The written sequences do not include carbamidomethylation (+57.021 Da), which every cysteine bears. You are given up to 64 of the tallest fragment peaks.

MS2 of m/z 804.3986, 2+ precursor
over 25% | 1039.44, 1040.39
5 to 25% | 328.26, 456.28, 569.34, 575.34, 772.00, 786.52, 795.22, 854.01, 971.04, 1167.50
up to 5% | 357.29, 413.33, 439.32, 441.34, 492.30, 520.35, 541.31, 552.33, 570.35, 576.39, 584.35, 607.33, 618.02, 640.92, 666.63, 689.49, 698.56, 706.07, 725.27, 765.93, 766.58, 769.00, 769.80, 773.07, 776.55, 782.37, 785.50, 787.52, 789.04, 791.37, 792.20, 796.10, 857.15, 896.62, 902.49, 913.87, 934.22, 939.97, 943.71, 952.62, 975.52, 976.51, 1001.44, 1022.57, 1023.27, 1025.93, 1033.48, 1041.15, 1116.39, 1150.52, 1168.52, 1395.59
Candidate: VLDLQPM(ox)GMDGFLR, probability 0.85; VLDLQPMGM(ox)DGFLR, probability 0.10
The doubt is over which residue is modified.
PTMs: oxidation on M7; Elemental formula: C70H114N18O21S2; Mass error: -1.3 ppm; Explained intensity: 59%; Bond coverage: 6 of 13
Marked peaks under the best match:
1039.44,y9
1040.39,y9 M+1
569.34,b5
328.26,b3
1167.50,y10
1168.52,y10 M+1
520.35,y9²⁺
413.33,a4
441.34,b4
552.33,b5-NH3
570.35,b5 M+1
492.30,y4
607.33,y5
541.31,a5
1001.44,b9
584.35,y10²⁺
640.92,y11²⁺
1116.39,b10
1150.52,y10-NH3
1395.59,y12

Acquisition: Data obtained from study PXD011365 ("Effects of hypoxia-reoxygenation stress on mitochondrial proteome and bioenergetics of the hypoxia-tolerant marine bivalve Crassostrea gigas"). The biological material was derived from Magallana gigas. Sample conditions: material: gill mitochondria; extract: phosphoprotein-enriched mitochondrial proteins. The digestion used trypsin. MS2 resolution: low (0.5 m/z tolerance).